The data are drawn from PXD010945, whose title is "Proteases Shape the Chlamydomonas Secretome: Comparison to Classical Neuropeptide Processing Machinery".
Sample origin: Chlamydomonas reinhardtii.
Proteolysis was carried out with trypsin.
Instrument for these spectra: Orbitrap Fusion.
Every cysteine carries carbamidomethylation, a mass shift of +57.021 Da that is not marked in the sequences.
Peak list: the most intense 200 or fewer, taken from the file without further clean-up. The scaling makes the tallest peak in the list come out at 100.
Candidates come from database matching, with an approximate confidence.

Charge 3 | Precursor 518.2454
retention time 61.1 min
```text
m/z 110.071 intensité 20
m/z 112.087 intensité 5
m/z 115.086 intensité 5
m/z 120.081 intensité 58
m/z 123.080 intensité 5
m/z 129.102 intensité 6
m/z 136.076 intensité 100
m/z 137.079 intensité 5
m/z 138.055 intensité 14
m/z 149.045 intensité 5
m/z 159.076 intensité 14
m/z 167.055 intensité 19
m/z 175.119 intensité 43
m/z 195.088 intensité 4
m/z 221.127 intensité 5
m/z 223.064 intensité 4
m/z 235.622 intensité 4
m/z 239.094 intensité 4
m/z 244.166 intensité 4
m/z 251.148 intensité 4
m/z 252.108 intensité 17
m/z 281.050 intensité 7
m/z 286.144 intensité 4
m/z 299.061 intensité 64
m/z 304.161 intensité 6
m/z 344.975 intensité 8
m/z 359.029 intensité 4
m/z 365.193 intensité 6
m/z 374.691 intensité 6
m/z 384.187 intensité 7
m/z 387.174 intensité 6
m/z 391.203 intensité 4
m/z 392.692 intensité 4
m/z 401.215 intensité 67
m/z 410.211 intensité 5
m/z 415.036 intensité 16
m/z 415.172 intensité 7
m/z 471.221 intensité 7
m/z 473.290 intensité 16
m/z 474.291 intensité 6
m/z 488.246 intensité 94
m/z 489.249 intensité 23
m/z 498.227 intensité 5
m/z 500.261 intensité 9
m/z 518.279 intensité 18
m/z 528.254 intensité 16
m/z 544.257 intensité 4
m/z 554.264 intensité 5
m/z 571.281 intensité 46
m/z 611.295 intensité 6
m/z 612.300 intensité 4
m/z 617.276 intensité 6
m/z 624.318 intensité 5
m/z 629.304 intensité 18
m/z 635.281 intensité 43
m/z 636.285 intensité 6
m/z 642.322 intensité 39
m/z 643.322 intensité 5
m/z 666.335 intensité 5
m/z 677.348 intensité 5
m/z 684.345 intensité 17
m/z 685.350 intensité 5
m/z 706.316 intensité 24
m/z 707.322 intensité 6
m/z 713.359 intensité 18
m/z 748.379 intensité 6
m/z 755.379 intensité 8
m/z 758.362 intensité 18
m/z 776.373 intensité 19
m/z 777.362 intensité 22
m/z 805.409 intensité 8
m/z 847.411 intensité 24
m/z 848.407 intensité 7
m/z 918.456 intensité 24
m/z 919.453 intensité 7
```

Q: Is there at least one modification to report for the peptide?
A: Yes. Modification entry: oxidation on M10.

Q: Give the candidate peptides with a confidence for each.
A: YGGHLTFAAM(+15.99)SPER (almost certain)

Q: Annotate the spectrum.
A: H immonium at 110.071, R-NH3 immonium at 112.087, F immonium at 120.081, Y immonium at 136.076, Y immonium iso1 at 137.079, y_1 at 175.119, internal-GH at 195.088, y_4-H2O^2 at 235.622, internal-HL at 251.148, internal-GGH at 252.108, y_2 at 304.161, internal-GGHL at 365.193, y_3-NH3 at 384.187, a_4 at 387.174, y_3 at 401.215, b_4 at 415.172, y_4-NH3 at 471.221, y_4 at 488.246, y_4 iso1 at 489.249, a_5 at 500.261, b_5 at 528.254, y_5-CH4SO at 571.281, b_6-H2O at 611.295, b_6-H2O iso1 at 612.300, y_5-H2O at 617.276, b_6 at 629.304, y_5 at 635.281, y_5 iso1 at 636.285, y_6-CH4SO at 642.322, y_6-CH4SO iso1 at 643.322, y_6 at 706.316, y_6 iso1 at 707.322, y_7-CH4SO at 713.359, a_7 at 748.379, b_7-H2O at 758.362, b_7 at 776.373, y_7 at 777.362, b_8 at 847.411

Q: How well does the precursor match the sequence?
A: Compared with the calculated m/z (518.2453), the error amounts to +0.2 ppm.

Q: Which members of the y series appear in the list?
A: y1, y2, y3, y4, y5, y6 and y7.